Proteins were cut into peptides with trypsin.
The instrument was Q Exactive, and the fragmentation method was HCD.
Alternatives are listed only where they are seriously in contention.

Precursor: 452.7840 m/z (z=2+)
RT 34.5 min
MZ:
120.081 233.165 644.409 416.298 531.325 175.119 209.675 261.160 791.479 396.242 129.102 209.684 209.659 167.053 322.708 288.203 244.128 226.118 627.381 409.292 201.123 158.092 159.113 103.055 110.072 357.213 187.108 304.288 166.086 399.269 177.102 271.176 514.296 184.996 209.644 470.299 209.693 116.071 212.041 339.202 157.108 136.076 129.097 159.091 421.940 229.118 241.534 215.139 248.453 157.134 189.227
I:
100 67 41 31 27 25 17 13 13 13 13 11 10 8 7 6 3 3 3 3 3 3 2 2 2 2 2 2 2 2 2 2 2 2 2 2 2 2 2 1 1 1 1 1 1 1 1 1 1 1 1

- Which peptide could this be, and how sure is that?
  LFLDKLR
Confidence: 99%

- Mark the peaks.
  120.08,Imm-F
233.17,a2
644.41,y5
416.30,y3
531.33,y4
175.12,y1
261.16,b2
791.48,y6
396.24,y6++
322.71,y5++
288.20,y2
244.13,internal DK
627.38,y5-NH3
201.12,internal LD-CO
158.09,y1-NH3
357.21,b6-NH3++
399.27,y3-NH3
271.18,y2-NH3
514.30,y4-NH3
470.30,internal LDKL
157.11,y1-H2O
229.12,internal LD